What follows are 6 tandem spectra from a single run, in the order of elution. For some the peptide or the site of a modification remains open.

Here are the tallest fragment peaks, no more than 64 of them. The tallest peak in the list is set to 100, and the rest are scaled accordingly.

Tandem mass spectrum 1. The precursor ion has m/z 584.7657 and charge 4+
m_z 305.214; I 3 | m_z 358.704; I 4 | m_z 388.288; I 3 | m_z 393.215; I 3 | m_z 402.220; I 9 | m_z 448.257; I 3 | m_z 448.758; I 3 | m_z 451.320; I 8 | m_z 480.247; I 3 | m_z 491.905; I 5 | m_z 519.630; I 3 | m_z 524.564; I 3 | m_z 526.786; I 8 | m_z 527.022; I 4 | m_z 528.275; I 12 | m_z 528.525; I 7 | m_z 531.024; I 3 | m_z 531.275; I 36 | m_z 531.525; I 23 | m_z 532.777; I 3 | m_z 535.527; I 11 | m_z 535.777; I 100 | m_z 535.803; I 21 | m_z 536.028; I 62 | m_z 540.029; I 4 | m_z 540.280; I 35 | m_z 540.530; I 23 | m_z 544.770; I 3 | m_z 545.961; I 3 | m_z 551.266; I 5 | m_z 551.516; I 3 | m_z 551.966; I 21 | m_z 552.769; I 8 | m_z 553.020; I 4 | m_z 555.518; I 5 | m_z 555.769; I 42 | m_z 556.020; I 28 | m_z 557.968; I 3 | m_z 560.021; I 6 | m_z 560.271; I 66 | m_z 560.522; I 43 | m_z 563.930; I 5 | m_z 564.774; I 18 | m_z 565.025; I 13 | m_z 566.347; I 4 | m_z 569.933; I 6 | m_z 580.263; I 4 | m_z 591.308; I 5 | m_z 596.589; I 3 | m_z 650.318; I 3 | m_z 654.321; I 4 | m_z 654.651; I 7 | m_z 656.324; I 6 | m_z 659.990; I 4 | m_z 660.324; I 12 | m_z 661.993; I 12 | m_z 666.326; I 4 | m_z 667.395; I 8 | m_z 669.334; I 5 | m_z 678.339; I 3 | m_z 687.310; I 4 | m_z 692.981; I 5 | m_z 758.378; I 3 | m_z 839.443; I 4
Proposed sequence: [TMTpro]-REGS[Phospho]SSS[Phospho]EGRGDTDK[TMTpro]
P(correct): 40%
Also possible: [TMTpro]-REGS[Phospho]SS[Phospho]SEGRGDTDK[TMTpro], 25%; [TMTpro]-REGSS[Phospho]SS[Phospho]EGRGDTDK[TMTpro], 10%; [TMTpro]-REGSS[Phospho]S[Phospho]SEGRGDTDK[TMTpro], 10%
Same sequence; the site is what is uncertain.
Taxon: Homo sapiens; Observed mass: 2335.034 Da
Identified fragments (top candidate):
m_z 305.214; I 3; assignment whole tag | m_z 358.704; I 4; assignment b4-98(2+) | m_z 388.288; I 3; assignment none | m_z 393.215; I 3; assignment none | m_z 402.220; I 9; assignment b5-98(2+) | m_z 448.257; I 3; assignment none | m_z 448.758; I 3; assignment none | m_z 451.320; I 8; assignment y1 | m_z 480.247; I 3; assignment none | m_z 491.905; I 5; assignment none | m_z 519.630; I 3; assignment none | m_z 524.564; I 3; assignment none | m_z 526.786; I 8; assignment y7(2+) | m_z 527.022; I 4; assignment none | m_z 528.275; I 12; assignment none | m_z 528.525; I 7; assignment none | m_z 531.024; I 3; assignment none | m_z 531.275; I 36; assignment none | m_z 531.525; I 23; assignment none | m_z 532.777; I 3; assignment none | m_z 535.527; I 11; assignment none | m_z 535.777; I 100; assignment none | m_z 535.803; I 21; assignment none | m_z 536.028; I 62; assignment none | m_z 540.029; I 4; assignment none | m_z 540.280; I 35; assignment none | m_z 540.530; I 23; assignment none | m_z 544.770; I 3; assignment none | m_z 545.961; I 3; assignment none | m_z 551.266; I 5; assignment none | m_z 551.516; I 3; assignment none | m_z 551.966; I 21; assignment none | m_z 552.769; I 8; assignment none | m_z 553.020; I 4; assignment none | m_z 555.518; I 5; assignment none | m_z 555.769; I 42; assignment none | m_z 556.020; I 28; assignment none | m_z 557.968; I 3; assignment none | m_z 560.021; I 6; assignment none | m_z 560.271; I 66; assignment p-98(4+) | m_z 560.522; I 43; assignment p-98(4+) M+1 | m_z 563.930; I 5; assignment none | m_z 564.774; I 18; assignment none | m_z 565.025; I 13; assignment none | m_z 566.347; I 4; assignment y2 | m_z 569.933; I 6; assignment none | m_z 580.263; I 4; assignment p-18(4+) | m_z 591.308; I 5; assignment y8(2+) | m_z 596.589; I 3; assignment none | m_z 650.318; I 3; assignment none | m_z 654.321; I 4; assignment none | m_z 654.651; I 7; assignment none | m_z 656.324; I 6; assignment none | m_z 659.990; I 4; assignment none | m_z 660.324; I 12; assignment none | m_z 661.993; I 12; assignment none | m_z 666.326; I 4; assignment none | m_z 667.395; I 8; assignment y3 | m_z 669.334; I 5; assignment y10-98(2+) | m_z 678.339; I 3; assignment none | m_z 687.310; I 4; assignment none | m_z 692.981; I 5; assignment none | m_z 758.378; I 3; assignment none | m_z 839.443; I 4; assignment y5

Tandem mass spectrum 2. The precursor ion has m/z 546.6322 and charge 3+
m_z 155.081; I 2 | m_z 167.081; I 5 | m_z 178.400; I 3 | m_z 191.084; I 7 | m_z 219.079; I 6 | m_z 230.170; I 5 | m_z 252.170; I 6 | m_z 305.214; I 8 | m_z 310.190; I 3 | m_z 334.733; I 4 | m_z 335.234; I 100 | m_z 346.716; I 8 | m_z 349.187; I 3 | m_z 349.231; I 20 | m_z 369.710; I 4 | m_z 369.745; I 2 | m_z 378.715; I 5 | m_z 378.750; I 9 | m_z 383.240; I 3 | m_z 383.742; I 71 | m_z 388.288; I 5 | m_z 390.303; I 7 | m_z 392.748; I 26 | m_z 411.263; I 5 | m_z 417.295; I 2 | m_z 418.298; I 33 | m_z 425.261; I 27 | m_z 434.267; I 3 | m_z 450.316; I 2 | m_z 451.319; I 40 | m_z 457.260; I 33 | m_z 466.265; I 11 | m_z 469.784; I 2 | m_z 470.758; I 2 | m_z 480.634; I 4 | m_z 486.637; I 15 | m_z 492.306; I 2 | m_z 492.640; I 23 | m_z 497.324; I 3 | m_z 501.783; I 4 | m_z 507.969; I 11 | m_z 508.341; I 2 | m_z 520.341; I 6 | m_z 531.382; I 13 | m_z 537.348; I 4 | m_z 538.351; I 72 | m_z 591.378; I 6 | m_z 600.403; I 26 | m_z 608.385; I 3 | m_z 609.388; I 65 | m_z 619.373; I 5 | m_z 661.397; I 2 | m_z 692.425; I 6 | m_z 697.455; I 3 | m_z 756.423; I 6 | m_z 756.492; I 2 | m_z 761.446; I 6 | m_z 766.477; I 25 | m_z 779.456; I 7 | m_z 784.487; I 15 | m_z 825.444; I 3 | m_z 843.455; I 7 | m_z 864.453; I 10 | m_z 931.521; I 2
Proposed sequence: [TMTpro]-ILS[Phospho]PSM[Oxidation]ASK[TMTpro]
P(correct): 99%
Modified residues: a TMTpro tag on the N-terminus, phosphorylation on S3, oxidation on M6 and a TMTpro tag on K9; Theoretical neutral mass: 1636.8756 Da; Taxon: Homo sapiens; Observed mass: 1636.875 Da
Identified fragments:
m_z 155.081; I 2; assignment none | m_z 167.081; I 5; assignment none | m_z 178.400; I 3; assignment none | m_z 191.084; I 7; assignment none | m_z 219.079; I 6; assignment none | m_z 230.170; I 5; assignment none | m_z 252.170; I 6; assignment none | m_z 305.214; I 8; assignment whole tag | m_z 310.190; I 3; assignment none | m_z 334.733; I 4; assignment none | m_z 335.234; I 100; assignment none | m_z 346.716; I 8; assignment y4-64(2+) | m_z 349.187; I 3; assignment none | m_z 349.231; I 20; assignment none | m_z 369.710; I 4; assignment y4-18(2+) | m_z 369.745; I 2; assignment none | m_z 378.715; I 5; assignment y4(2+) | m_z 378.750; I 9; assignment none | m_z 383.240; I 3; assignment none | m_z 383.742; I 71; assignment none | m_z 388.288; I 5; assignment none | m_z 390.303; I 7; assignment a1 | m_z 392.748; I 26; assignment none | m_z 411.263; I 5; assignment none | m_z 417.295; I 2; assignment none | m_z 418.298; I 33; assignment b1 | m_z 425.261; I 27; assignment none | m_z 434.267; I 3; assignment none | m_z 450.316; I 2; assignment none | m_z 451.319; I 40; assignment y1 | m_z 457.260; I 33; assignment none | m_z 466.265; I 11; assignment none | m_z 469.784; I 2; assignment none | m_z 470.758; I 2; assignment y6(2+) | m_z 480.634; I 4; assignment none | m_z 486.637; I 15; assignment none | m_z 492.306; I 2; assignment none | m_z 492.640; I 23; assignment none | m_z 497.324; I 3; assignment none | m_z 501.783; I 4; assignment none | m_z 507.969; I 11; assignment none | m_z 508.341; I 2; assignment none | m_z 520.341; I 6; assignment y2-18 | m_z 531.382; I 13; assignment b2 | m_z 537.348; I 4; assignment none | m_z 538.351; I 72; assignment y2 | m_z 591.378; I 6; assignment y3-18 | m_z 600.403; I 26; assignment b3-98 | m_z 608.385; I 3; assignment none | m_z 609.388; I 65; assignment y3 | m_z 619.373; I 5; assignment none | m_z 661.397; I 2; assignment none | m_z 692.425; I 6; assignment y4-64 | m_z 697.455; I 3; assignment b4-98 | m_z 756.423; I 6; assignment y4 | m_z 756.492; I 2; assignment none | m_z 761.446; I 6; assignment none | m_z 766.477; I 25; assignment none | m_z 779.456; I 7; assignment y5-64 | m_z 784.487; I 15; assignment b5-98 | m_z 825.444; I 3; assignment y5-18 | m_z 843.455; I 7; assignment y5 | m_z 864.453; I 10; assignment b5-18 | m_z 931.521; I 2; assignment b6-98

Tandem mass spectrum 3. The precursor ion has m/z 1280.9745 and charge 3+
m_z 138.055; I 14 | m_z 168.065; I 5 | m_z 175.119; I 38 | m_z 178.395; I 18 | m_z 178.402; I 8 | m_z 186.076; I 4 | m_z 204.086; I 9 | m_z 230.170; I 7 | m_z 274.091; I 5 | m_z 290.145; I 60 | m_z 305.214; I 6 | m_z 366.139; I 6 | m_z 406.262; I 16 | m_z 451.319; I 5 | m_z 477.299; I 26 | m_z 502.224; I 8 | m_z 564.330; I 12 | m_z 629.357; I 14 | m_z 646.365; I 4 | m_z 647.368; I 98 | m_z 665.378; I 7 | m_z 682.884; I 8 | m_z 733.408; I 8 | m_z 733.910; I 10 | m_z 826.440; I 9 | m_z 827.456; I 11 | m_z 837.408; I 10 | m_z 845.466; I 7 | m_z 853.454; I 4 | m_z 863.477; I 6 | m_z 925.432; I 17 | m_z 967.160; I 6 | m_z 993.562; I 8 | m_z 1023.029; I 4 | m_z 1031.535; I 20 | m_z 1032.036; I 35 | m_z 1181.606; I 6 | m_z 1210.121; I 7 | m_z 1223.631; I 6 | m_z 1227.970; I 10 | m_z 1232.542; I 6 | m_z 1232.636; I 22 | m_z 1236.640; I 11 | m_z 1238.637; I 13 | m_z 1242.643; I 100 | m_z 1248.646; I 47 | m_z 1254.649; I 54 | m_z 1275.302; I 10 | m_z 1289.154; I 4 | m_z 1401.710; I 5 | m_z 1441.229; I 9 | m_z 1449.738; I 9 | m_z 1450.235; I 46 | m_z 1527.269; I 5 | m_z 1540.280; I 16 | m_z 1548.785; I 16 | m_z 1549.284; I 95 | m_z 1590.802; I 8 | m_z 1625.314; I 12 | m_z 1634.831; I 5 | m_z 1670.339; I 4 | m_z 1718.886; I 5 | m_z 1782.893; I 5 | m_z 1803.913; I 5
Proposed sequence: [TMTpro]-TAST[Phospho]PTPPQTGGGLEPQANGETPQVAVIVRPDDR
P(correct): 65%
Also possible: [TMTpro]-TASTPT[Phospho]PPQTGGGLEPQANGETPQVAVIVRPDDR, 25%; none of these, 10%
Same sequence; the site is what is uncertain.
Taxon: Homo sapiens; Observed mass: 3839.902 Da
Identified fragments (top candidate):
m_z 138.055; I 14; assignment none | m_z 168.065; I 5; assignment none | m_z 175.119; I 38; assignment y1 | m_z 178.395; I 18; assignment none | m_z 178.402; I 8; assignment none | m_z 186.076; I 4; assignment none | m_z 204.086; I 9; assignment none | m_z 230.170; I 7; assignment none | m_z 274.091; I 5; assignment none | m_z 290.145; I 60; assignment y2 | m_z 305.214; I 6; assignment whole tag | m_z 366.139; I 6; assignment none | m_z 406.262; I 16; assignment b1 | m_z 451.319; I 5; assignment none | m_z 477.299; I 26; assignment b2 | m_z 502.224; I 8; assignment y4 | m_z 564.330; I 12; assignment b3 | m_z 629.357; I 14; assignment none | m_z 646.365; I 4; assignment none | m_z 647.368; I 98; assignment b4-98 | m_z 665.378; I 7; assignment none | m_z 682.884; I 8; assignment y12(2+) | m_z 733.408; I 8; assignment y13(2+) | m_z 733.910; I 10; assignment y13(2+) M+1 | m_z 826.440; I 9; assignment y15(2+) | m_z 827.456; I 11; assignment none | m_z 837.408; I 10; assignment none | m_z 845.466; I 7; assignment b6-98 | m_z 853.454; I 4; assignment y7-17 | m_z 863.477; I 6; assignment none | m_z 925.432; I 17; assignment b6-18 | m_z 967.160; I 6; assignment none | m_z 993.562; I 8; assignment none | m_z 1023.029; I 4; assignment y19-17(2+) | m_z 1031.535; I 20; assignment y19(2+) | m_z 1032.036; I 35; assignment y19(2+) M+1 | m_z 1181.606; I 6; assignment none | m_z 1210.121; I 7; assignment none | m_z 1223.631; I 6; assignment none | m_z 1227.970; I 10; assignment none | m_z 1232.542; I 6; assignment none | m_z 1232.636; I 22; assignment none | m_z 1236.640; I 11; assignment none | m_z 1238.637; I 13; assignment none | m_z 1242.643; I 100; assignment none | m_z 1248.646; I 47; assignment none | m_z 1254.649; I 54; assignment none | m_z 1275.302; I 10; assignment p-17(3+) | m_z 1289.154; I 4; assignment none | m_z 1401.710; I 5; assignment none | m_z 1441.229; I 9; assignment y28-17(2+) | m_z 1449.738; I 9; assignment y28(2+) | m_z 1450.235; I 46; assignment none | m_z 1527.269; I 5; assignment none | m_z 1540.280; I 16; assignment y30-17(2+) | m_z 1548.785; I 16; assignment y30(2+) | m_z 1549.284; I 95; assignment none | m_z 1590.802; I 8; assignment none | m_z 1625.314; I 12; assignment none | m_z 1634.831; I 5; assignment none | m_z 1670.339; I 4; assignment b30(2+) | m_z 1718.886; I 5; assignment b31(2+) | m_z 1782.893; I 5; assignment none | m_z 1803.913; I 5; assignment none

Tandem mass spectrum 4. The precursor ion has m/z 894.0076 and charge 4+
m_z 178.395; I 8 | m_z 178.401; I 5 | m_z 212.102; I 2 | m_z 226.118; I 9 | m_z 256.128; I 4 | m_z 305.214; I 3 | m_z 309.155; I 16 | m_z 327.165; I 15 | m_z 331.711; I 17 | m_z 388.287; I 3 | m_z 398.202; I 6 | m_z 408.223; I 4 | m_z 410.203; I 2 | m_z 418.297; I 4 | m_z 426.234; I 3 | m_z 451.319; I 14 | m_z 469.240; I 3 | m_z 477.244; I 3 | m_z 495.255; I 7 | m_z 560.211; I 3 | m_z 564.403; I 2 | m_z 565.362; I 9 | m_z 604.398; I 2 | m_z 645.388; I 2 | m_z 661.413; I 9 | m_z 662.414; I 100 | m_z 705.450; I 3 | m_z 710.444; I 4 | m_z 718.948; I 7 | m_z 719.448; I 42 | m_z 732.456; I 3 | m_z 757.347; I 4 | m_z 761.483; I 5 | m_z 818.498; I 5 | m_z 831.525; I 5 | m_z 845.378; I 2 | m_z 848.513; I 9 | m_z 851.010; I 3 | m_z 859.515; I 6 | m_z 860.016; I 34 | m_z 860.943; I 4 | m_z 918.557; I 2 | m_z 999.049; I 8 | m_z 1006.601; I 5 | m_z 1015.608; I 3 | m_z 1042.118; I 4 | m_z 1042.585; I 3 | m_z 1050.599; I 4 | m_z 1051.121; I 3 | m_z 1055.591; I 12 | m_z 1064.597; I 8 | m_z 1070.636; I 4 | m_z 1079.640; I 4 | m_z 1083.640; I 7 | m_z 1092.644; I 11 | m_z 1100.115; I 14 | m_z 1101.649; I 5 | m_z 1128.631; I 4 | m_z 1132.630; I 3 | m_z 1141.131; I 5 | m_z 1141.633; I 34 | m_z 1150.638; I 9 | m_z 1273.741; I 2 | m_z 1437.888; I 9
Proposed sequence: [TMTpro]-LSVGAVSSK[TMTpro]PTT[Phospho]PTIATPQTVSVPNK[TMTpro]
P(correct): 90%
Modified residues: a TMTpro tag on the N-terminus, a TMTpro tag on K9, phosphorylation on T12 and a TMTpro tag on K26; Theoretical neutral mass: 3572.0048 Da; Taxon: Homo sapiens; Observed mass: 3572.001 Da
Identified fragments:
m_z 178.395; I 8; assignment none | m_z 178.401; I 5; assignment none | m_z 212.102; I 2; assignment internal-PN | m_z 226.118; I 9; assignment internal-PQ | m_z 256.128; I 4; assignment none | m_z 305.214; I 3; assignment whole tag | m_z 309.155; I 16; assignment internal-TPQ-18 | m_z 327.165; I 15; assignment internal-TPQ | m_z 331.711; I 17; assignment y3(2+) | m_z 388.287; I 3; assignment none | m_z 398.202; I 6; assignment internal-ATPQ | m_z 408.223; I 4; assignment none | m_z 410.203; I 2; assignment none | m_z 418.297; I 4; assignment b1 | m_z 426.234; I 3; assignment internal-PQTV | m_z 451.319; I 14; assignment y1 | m_z 469.240; I 3; assignment none | m_z 477.244; I 3; assignment none | m_z 495.255; I 7; assignment none | m_z 560.211; I 3; assignment none | m_z 564.403; I 2; assignment none | m_z 565.362; I 9; assignment y2 | m_z 604.398; I 2; assignment b3 | m_z 645.388; I 2; assignment y3-17 | m_z 661.413; I 9; assignment b4 | m_z 662.414; I 100; assignment y3 | m_z 705.450; I 3; assignment none | m_z 710.444; I 4; assignment b9-18(2+) | m_z 718.948; I 7; assignment none | m_z 719.448; I 42; assignment b9(2+) | m_z 732.456; I 3; assignment b5 | m_z 757.347; I 4; assignment none | m_z 761.483; I 5; assignment y4 | m_z 818.498; I 5; assignment b11(2+) | m_z 831.525; I 5; assignment b6 | m_z 845.378; I 2; assignment none | m_z 848.513; I 9; assignment y5 | m_z 851.010; I 3; assignment none | m_z 859.515; I 6; assignment none | m_z 860.016; I 34; assignment b12-98(2+) | m_z 860.943; I 4; assignment none | m_z 918.557; I 2; assignment b7 | m_z 999.049; I 8; assignment b14-18(2+) | m_z 1006.601; I 5; assignment none | m_z 1015.608; I 3; assignment b15-98(2+) | m_z 1042.118; I 4; assignment none | m_z 1042.585; I 3; assignment none | m_z 1050.599; I 4; assignment none | m_z 1051.121; I 3; assignment b16-98(2+) | m_z 1055.591; I 12; assignment b15-18(2+) | m_z 1064.597; I 8; assignment b15(2+) | m_z 1070.636; I 4; assignment none | m_z 1079.640; I 4; assignment none | m_z 1083.640; I 7; assignment none | m_z 1092.644; I 11; assignment none | m_z 1100.115; I 14; assignment b16(2+) | m_z 1101.649; I 5; assignment b17-98(2+) | m_z 1128.631; I 4; assignment none | m_z 1132.630; I 3; assignment none | m_z 1141.131; I 5; assignment none | m_z 1141.633; I 34; assignment b17-18(2+) | m_z 1150.638; I 9; assignment b17(2+) | m_z 1273.741; I 2; assignment y9 | m_z 1437.888; I 9; assignment b9

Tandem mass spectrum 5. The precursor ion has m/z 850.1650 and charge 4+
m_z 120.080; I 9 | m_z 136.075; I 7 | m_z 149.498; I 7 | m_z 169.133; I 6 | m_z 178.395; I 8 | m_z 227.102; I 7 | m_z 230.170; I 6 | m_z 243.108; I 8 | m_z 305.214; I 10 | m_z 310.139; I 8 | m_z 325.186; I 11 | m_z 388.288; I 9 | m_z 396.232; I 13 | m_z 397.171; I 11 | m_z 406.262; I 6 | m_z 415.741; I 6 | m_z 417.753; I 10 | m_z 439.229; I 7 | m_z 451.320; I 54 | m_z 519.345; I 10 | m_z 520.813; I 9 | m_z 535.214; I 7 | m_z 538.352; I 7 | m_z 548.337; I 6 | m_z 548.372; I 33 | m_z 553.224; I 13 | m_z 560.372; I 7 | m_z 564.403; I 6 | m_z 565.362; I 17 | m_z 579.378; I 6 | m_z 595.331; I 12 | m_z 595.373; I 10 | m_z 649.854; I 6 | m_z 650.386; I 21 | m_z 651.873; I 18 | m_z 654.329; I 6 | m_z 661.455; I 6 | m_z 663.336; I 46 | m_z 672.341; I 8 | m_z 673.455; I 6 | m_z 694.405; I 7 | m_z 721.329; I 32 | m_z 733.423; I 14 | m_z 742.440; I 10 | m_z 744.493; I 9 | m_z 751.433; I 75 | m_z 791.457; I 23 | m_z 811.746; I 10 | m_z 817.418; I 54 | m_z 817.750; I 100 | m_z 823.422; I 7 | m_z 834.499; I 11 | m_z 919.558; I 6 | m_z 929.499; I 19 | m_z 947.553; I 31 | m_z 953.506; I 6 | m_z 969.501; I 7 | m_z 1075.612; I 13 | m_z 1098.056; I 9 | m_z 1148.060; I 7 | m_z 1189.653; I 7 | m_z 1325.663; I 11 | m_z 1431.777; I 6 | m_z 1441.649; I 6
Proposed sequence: [TMTpro]-TLMTPVQNLEQSYM[Oxidation]PPDSSS[Phospho]PENK[TMTpro]
P(correct): 60%
Also possible: [TMTpro]-TLMTPVQNLEQSYM[Oxidation]PPDS[Phospho]SSPENK[TMTpro], 15%; [TMTpro]-TLMTPVQNLEQSYM[Oxidation]PPDSS[Phospho]SPENK[TMTpro], 15%
Same sequence; the site is what is uncertain.
Taxon: Homo sapiens; Observed mass: 3396.631 Da
Identified fragments (top candidate):
m_z 120.080; I 9; assignment none | m_z 136.075; I 7; assignment imm. Y | m_z 149.498; I 7; assignment none | m_z 169.133; I 6; assignment none | m_z 178.395; I 8; assignment none | m_z 227.102; I 7; assignment none | m_z 230.170; I 6; assignment none | m_z 243.108; I 8; assignment none | m_z 305.214; I 10; assignment whole tag | m_z 310.139; I 8; assignment internal-PPD | m_z 325.186; I 11; assignment internal-PVQ | m_z 388.288; I 9; assignment none | m_z 396.232; I 13; assignment y4(2+) | m_z 397.171; I 11; assignment internal-PPDS | m_z 406.262; I 6; assignment b1 | m_z 415.741; I 6; assignment none | m_z 417.753; I 10; assignment none | m_z 439.229; I 7; assignment internal-PVQN | m_z 451.320; I 54; assignment y1 | m_z 519.345; I 10; assignment b2 | m_z 520.813; I 9; assignment none | m_z 535.214; I 7; assignment none | m_z 538.352; I 7; assignment none | m_z 548.337; I 6; assignment y2-17 | m_z 548.372; I 33; assignment none | m_z 553.224; I 13; assignment none | m_z 560.372; I 7; assignment none | m_z 564.403; I 6; assignment none | m_z 565.362; I 17; assignment y2 | m_z 579.378; I 6; assignment none | m_z 595.331; I 12; assignment none | m_z 595.373; I 10; assignment none | m_z 649.854; I 6; assignment none | m_z 650.386; I 21; assignment b3 | m_z 651.873; I 18; assignment none | m_z 654.329; I 6; assignment none | m_z 661.455; I 6; assignment none | m_z 663.336; I 46; assignment none | m_z 672.341; I 8; assignment y10-98(2+) | m_z 673.455; I 6; assignment none | m_z 694.405; I 7; assignment y3 | m_z 721.329; I 32; assignment y10(2+) | m_z 733.423; I 14; assignment b4-18 | m_z 742.440; I 10; assignment none | m_z 744.493; I 9; assignment none | m_z 751.433; I 75; assignment b4 | m_z 791.457; I 23; assignment y4 | m_z 811.746; I 10; assignment none | m_z 817.418; I 54; assignment none | m_z 817.750; I 100; assignment none | m_z 823.422; I 7; assignment none | m_z 834.499; I 11; assignment none | m_z 919.558; I 6; assignment a6 | m_z 929.499; I 19; assignment none | m_z 947.553; I 31; assignment b6 | m_z 953.506; I 6; assignment none | m_z 969.501; I 7; assignment none | m_z 1075.612; I 13; assignment b7 | m_z 1098.056; I 9; assignment none | m_z 1148.060; I 7; assignment none | m_z 1189.653; I 7; assignment b8 | m_z 1325.663; I 11; assignment none | m_z 1431.777; I 6; assignment b10 | m_z 1441.649; I 6; assignment y10

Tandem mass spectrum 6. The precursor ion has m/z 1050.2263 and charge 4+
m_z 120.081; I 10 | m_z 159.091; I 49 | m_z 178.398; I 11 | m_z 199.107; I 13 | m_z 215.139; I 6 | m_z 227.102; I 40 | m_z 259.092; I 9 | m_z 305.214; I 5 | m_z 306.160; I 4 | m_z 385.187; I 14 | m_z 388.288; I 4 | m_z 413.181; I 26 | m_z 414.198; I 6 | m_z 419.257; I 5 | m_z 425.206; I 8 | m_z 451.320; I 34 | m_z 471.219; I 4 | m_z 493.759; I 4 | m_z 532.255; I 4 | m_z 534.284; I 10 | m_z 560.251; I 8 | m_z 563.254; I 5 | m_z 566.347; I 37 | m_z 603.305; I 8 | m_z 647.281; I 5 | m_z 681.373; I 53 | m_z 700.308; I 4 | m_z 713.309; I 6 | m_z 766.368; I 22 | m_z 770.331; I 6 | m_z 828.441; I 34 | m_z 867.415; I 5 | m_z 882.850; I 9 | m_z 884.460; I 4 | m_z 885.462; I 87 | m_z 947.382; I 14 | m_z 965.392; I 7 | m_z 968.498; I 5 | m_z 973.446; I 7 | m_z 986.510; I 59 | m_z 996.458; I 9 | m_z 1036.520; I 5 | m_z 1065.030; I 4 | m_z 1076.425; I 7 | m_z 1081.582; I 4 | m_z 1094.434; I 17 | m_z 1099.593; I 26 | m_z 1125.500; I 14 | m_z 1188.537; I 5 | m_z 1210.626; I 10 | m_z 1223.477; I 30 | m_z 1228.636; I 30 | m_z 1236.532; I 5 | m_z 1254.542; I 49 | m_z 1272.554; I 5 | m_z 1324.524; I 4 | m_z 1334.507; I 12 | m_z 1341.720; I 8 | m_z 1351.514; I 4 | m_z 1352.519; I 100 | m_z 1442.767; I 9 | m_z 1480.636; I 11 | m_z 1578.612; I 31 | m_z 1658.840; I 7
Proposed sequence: [TMTpro]-NDS[Phospho]YTEEEPEWFSAGPTSQSETIELTGFDDK[TMTpro]
P(correct): 99%
Modified residues: a TMTpro tag on the N-terminus, phosphorylation on S3 and a TMTpro tag on K31; Theoretical neutral mass: 4196.8760 Da; Taxon: Homo sapiens; Observed mass: 4196.876 Da
Identified fragments:
m_z 120.081; I 10; assignment imm. F | m_z 159.091; I 49; assignment imm. W | m_z 178.398; I 11; assignment none | m_z 199.107; I 13; assignment internal-PT | m_z 215.139; I 6; assignment internal-TI | m_z 227.102; I 40; assignment internal-EP | m_z 259.092; I 9; assignment internal-EE | m_z 305.214; I 5; assignment whole tag | m_z 306.160; I 4; assignment none | m_z 385.187; I 14; assignment none | m_z 388.288; I 4; assignment none | m_z 413.181; I 26; assignment internal-PEW | m_z 414.198; I 6; assignment internal-PTSQ | m_z 419.257; I 5; assignment b1 | m_z 425.206; I 8; assignment none | m_z 451.320; I 34; assignment y1 | m_z 471.219; I 4; assignment none | m_z 493.759; I 4; assignment y6(2+) | m_z 532.255; I 4; assignment none | m_z 534.284; I 10; assignment b2 | m_z 560.251; I 8; assignment internal-PEWF | m_z 563.254; I 5; assignment none | m_z 566.347; I 37; assignment y2 | m_z 603.305; I 8; assignment b3-98 | m_z 647.281; I 5; assignment internal-PEWFS | m_z 681.373; I 53; assignment y3 | m_z 700.308; I 4; assignment none | m_z 713.309; I 6; assignment none | m_z 766.368; I 22; assignment b4-98 | m_z 770.331; I 6; assignment none | m_z 828.441; I 34; assignment y4 | m_z 867.415; I 5; assignment b5-98 | m_z 882.850; I 9; assignment none | m_z 884.460; I 4; assignment none | m_z 885.462; I 87; assignment y5 | m_z 947.382; I 14; assignment b5-18 | m_z 965.392; I 7; assignment b5 | m_z 968.498; I 5; assignment y6-18 | m_z 973.446; I 7; assignment none | m_z 986.510; I 59; assignment y6 | m_z 996.458; I 9; assignment b6-98 | m_z 1036.520; I 5; assignment y16(2+) | m_z 1065.030; I 4; assignment y17(2+) | m_z 1076.425; I 7; assignment b6-18 | m_z 1081.582; I 4; assignment y7-18 | m_z 1094.434; I 17; assignment b6 | m_z 1099.593; I 26; assignment y7 | m_z 1125.500; I 14; assignment b7-98 | m_z 1188.537; I 5; assignment none | m_z 1210.626; I 10; assignment y8-18 | m_z 1223.477; I 30; assignment b7 | m_z 1228.636; I 30; assignment y8 | m_z 1236.532; I 5; assignment none | m_z 1254.542; I 49; assignment b8-98 | m_z 1272.554; I 5; assignment none | m_z 1324.524; I 4; assignment a8 | m_z 1334.507; I 12; assignment b8-18 | m_z 1341.720; I 8; assignment y9 | m_z 1351.514; I 4; assignment none | m_z 1352.519; I 100; assignment b8 | m_z 1442.767; I 9; assignment y10 | m_z 1480.636; I 11; assignment b10-98 | m_z 1578.612; I 31; assignment b10 | m_z 1658.840; I 7; assignment y12

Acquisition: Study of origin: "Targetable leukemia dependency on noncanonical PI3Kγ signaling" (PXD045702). Species: Homo sapiens. Conditions of this sample: extract: phosphopeptide enrichment (Fe-NTA). Digestion protease: trypsin. MS/MS on Orbitrap Fusion Lumos, fragmentation by HCD.